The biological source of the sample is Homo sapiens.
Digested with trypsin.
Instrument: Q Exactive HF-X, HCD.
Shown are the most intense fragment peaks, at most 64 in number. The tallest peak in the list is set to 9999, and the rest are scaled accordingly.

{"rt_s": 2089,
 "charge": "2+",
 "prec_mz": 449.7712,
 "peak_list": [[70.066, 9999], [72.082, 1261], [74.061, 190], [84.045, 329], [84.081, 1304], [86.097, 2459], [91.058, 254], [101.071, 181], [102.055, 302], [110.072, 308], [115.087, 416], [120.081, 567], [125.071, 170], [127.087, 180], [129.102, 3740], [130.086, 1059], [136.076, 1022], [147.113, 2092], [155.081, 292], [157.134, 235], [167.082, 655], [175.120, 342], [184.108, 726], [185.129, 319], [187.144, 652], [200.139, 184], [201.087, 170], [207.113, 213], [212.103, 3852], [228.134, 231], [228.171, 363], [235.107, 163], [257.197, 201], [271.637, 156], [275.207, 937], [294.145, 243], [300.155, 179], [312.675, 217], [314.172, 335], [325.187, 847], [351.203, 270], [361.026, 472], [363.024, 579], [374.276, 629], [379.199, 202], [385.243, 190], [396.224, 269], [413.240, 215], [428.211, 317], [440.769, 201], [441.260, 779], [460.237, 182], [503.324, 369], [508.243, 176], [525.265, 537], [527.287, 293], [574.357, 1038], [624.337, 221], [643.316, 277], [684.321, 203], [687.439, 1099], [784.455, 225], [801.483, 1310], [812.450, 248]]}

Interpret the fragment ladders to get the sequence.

Given a precursor m/z of 449.7712 and a charge of 2+, the neutral mass equals 897.528 Da.

In the y series, reading runs from the C-terminus and begins at water plus a proton (19.018):
y1 147.113: +128.095 = K
y2 275.207: +128.094 = K
y3 374.276: +99.069 = V
y4 503.324: +129.048 = E
y5 574.357: +71.033 = A
y6 687.439: +113.082 = L/I
y7 801.483: +114.044 = N
MH+ minus the last y ion: 97.05 = P

Reading the b ions from the N-terminus, with a proton (1.007) as the start:
b2 212.103: +211.096 = a gap (could be N + P, in either order)
b3 325.187: +113.084 = L/I
b4 396.224: +71.037 = A
b5 525.265: +129.041 = E
b6 624.337: +99.072 = V
Subtract the last b ion from the whole peptide (MH+, less water): 256.19 = a mass that would fit K + K

The matching sequence is PNLAEVKK, which has a calculated mass of 897.528 Da. The ladders do not distinguish L from I.

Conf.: confident, 99%
Peak identities: 147.113 [y1], 275.207 [y2], 374.276 [y3], 503.324 [y4], 574.357 [y5], 687.439 [y6], 801.483 [y7], 212.103 [b2], 325.187 [b3], 396.224 [b4], 525.265 [b5], 624.337 [b6], 129.102 [y1-18], 130.086 [y1-17], 257.197 [y2-18], 784.455 [y7-17], 379.199 [b4-17], 508.243 [b5-17], 184.108 [a2], 440.769 [parent-18(2+)], 441.260 [parent-17(2+)], 157.134 [LA-28 internal], 185.129 [LA internal], 200.139 [NL-28 internal], 201.087 [AE internal], 228.134 [NL internal], 228.171 [VK internal], 300.155 [AEV internal], 314.172 [LAE internal], 413.240 [LAEV internal], 428.211 [NLAE internal], 70.066 [P immonium], 72.082 [V immonium], 84.045 [E-18 immonium], 84.081 [K-17 immonium], 86.097 [L/I immonium], 102.055 [E immonium]